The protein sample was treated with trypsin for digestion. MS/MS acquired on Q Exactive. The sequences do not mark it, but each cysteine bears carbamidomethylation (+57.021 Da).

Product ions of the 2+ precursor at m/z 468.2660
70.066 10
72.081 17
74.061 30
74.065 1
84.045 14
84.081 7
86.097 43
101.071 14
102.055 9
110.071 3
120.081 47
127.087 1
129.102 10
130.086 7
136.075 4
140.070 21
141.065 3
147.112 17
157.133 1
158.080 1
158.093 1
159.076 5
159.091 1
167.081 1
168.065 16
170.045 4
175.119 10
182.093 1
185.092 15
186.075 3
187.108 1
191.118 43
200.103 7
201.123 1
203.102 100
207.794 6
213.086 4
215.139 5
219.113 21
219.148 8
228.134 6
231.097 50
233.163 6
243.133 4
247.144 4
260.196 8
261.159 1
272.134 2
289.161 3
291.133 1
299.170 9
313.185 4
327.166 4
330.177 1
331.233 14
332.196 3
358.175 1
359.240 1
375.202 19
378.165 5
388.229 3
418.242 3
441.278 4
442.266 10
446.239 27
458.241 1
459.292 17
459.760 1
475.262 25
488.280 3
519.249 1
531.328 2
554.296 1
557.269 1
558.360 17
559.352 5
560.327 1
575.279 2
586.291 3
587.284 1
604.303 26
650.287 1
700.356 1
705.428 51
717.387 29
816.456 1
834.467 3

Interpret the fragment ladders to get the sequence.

The uncharged mass of the precursor at m/z 468.2660 (2+) is 934.517 Da.

y series, read from the C-terminus, starting from water plus a proton (19.018):
y1 147.112: +128.094 = K
y2 260.196: +113.084 = L/I
y3 331.233: +71.037 = A
y4 459.292: +128.059 = Q
y5 558.360: +99.068 = V
y6 705.428: +147.068 = F
y7 834.467: +129.039 = E
Step from the final y ion to the whole peptide (MH+): 101.06 = T

b series read N-terminus first; origin at a proton (1.007):
b2 231.097: +230.090 = tentatively E + T, or M + V, order unknown
b3 378.165: +147.068 = F

The peptide in the match is TEFVQAIK, at 934.512 Da by calculation. These steps cannot tell L from I.

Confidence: 0.99
Ions assigned: Imm-V at 72.081; a1 at 74.061; Imm-E-H2O at 84.045; Imm-K-NH3 at 84.081; Imm-L/I at 86.097; Imm-Q at 101.071; Imm-E at 102.055; Imm-F at 120.081; y1-H2O at 129.102; y1-NH3 at 130.086; y1 at 147.112; int(QA) at 200.103; a2 at 203.102; b2-H2O at 213.086; int(FV-CO) at 219.148; int(VQ) at 228.134; b2 at 231.097; int(FV) at 247.144; y2 at 260.196; int(VQA) at 299.170; int(QAI) at 313.185; y3 at 331.233; int(FVQ) at 375.202; b3 at 378.165; y4-H2O at 441.278; y4-NH3 at 442.266; int(FVQA) at 446.239; y4 at 459.292; y5 at 558.360; b5-H2O at 587.284; y6 at 705.428; y7-H2O at 816.456; y7 at 834.467
Another precursor seems to contribute: AFLESVNR, 2+, precursor 468.25. Ions: y1 at 175.119; b2 at 219.113; y2 at 289.161; b3 at 332.196; y3 at 388.229; y4 at 475.262; y5 at 604.303; y6 at 717.387